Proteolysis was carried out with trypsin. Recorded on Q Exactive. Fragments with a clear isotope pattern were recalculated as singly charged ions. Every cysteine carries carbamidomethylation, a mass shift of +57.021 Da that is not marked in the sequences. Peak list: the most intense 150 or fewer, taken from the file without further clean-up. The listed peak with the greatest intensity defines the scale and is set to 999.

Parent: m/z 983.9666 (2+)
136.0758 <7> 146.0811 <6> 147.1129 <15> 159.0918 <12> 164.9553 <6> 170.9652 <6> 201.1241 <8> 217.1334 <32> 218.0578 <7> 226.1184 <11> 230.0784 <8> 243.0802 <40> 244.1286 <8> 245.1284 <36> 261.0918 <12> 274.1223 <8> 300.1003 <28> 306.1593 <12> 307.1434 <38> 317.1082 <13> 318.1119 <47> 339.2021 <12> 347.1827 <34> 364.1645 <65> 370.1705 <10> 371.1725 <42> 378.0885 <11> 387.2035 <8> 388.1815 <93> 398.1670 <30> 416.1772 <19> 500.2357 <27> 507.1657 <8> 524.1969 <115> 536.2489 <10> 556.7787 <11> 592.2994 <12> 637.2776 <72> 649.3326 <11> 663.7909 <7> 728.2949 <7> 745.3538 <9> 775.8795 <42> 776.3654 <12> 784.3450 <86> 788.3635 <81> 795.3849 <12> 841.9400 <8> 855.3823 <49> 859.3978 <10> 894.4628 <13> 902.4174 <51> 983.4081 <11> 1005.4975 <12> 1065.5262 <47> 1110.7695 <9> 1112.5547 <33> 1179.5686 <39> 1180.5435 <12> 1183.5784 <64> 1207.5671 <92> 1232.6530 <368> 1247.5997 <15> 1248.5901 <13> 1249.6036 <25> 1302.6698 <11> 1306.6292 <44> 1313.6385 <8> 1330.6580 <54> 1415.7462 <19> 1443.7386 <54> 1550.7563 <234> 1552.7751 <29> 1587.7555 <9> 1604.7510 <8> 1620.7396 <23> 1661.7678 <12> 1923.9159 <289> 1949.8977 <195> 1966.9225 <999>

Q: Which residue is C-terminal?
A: The residue is arginine (R).

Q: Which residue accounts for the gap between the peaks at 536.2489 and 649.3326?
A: That is a gap of 113.0837, so it matches leucine or isoleucine (L/I) (residue mass 113.0841).

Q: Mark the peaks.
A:
306.1593: y2 +MR
536.2489: y4 +TE
649.3326: y5 +I
1005.4975: y8 +ENL
1207.5671: y10 +SD
1306.6292: y11 +V
1550.7563: y13 +PF
775.8795: y13++
261.0918: b2 +EM
318.1119: b3 +G
1661.7678: b15
243.0802: b2-H2O
300.1003: b3-H2O
1966.9225: precursor

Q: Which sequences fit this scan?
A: {"EMGVPFVSDENLITEMR": "99%"}